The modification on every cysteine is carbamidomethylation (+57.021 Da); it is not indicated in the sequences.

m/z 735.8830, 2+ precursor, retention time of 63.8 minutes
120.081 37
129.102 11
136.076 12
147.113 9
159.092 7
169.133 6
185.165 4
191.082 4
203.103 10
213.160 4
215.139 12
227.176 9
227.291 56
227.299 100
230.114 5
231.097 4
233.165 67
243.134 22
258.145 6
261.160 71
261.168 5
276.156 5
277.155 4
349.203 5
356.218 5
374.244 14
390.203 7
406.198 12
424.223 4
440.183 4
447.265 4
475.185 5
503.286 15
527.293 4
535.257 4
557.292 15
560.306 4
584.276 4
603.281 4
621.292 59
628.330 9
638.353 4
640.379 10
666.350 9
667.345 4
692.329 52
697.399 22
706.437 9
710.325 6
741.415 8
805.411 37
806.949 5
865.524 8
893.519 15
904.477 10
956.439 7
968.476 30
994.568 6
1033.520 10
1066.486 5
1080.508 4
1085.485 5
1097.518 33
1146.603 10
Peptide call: FLLEYIAPM(ox)TEK
Confidence: 99%
Also possible: nothing close
PTMs: oxidation on M9
Precursor mass error: +2.6 ppm
Intensity explained: 65%
Observed mass: 1469.751 Da
Order not shown by the fragments: F1-L2, P8-T10
What each peak is: 120.081 immonium F | 129.102 y1-H2O | 136.076 immonium Y | 147.113 y1 | 203.103 TE-CO internal | 215.139 LE-CO internal | 227.176 LL internal | 231.097 TE internal | 233.165 a2 | 243.134 LE internal | 258.145 y2-H2O | 261.160 b2 | 276.156 y2 | 277.155 YI internal | 356.218 LLE internal | 374.244 b3 | 406.198 LEY internal | 475.185 PM(ox)TE internal | 503.286 b4 | 557.292 y5-CH4SO | 603.281 y5-H2O | 621.292 y5 | 628.330 y6-CH4SO | 638.353 a5 | 666.350 b5 | 692.329 y6 | 741.415 y7-CH4SO | 805.411 y7 | 904.477 y8-CH4SO | 968.476 y8 | 1033.520 y9-CH4SO | 1097.518 y9 | 1146.603 y10-CH4SO

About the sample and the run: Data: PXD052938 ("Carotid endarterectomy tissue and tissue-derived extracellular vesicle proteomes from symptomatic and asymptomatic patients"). organism=Homo sapiens. Carotid endarterectomy specimens from symptomatic and asymptomatic patients were dissected into the maximally diseased plaque zone and adjacent marginal zones. Extracellular vesicles were isolated from each region and profiled by label-free proteomics alongside a subset of intact tissues. The aim is to see how the plaque vesicle proteome differs by symptom status and tissue region. The proteins were cleaved with trypsin. The fragmentation method was HCD, and the measurements were made on Orbitrap Exploris 480.